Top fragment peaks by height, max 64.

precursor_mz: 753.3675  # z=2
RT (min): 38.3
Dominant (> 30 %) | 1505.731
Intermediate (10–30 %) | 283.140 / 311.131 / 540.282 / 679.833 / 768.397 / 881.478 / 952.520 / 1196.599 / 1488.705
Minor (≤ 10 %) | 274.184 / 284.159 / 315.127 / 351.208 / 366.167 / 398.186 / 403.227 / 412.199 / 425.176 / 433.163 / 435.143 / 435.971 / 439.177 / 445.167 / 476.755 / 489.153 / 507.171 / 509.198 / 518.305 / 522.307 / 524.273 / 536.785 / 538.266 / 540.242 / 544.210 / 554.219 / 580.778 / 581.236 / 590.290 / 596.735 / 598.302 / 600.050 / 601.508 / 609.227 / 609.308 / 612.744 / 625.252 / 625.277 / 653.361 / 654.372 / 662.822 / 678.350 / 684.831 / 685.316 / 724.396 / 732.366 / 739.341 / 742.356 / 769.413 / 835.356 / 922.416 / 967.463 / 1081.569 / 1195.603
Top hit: FYNEALDLHEVR - 0.99
Formula: C68H100N18O21 | Precursor error: -7.0 ppm | Share of listed intensity explained: 71% | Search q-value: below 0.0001 | Observed mass: 1504.720 Da
Assignments: 274.184: y2; 283.140: a2; 311.131: b2; 315.127: internal-NEA; 403.227: y3; 425.176: b3; 476.755: y8++; 540.282: y4; 554.219: b4; 598.302: y10++; 625.252: b5; 653.361: y5; 679.833: y11++; 768.397: y6; 835.356: b7-H2O; 881.478: y7; 952.520: y8; 1081.569: y9; 1195.603: y10; 1505.731: precursor

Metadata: Digestion of the proteins employed trypsin.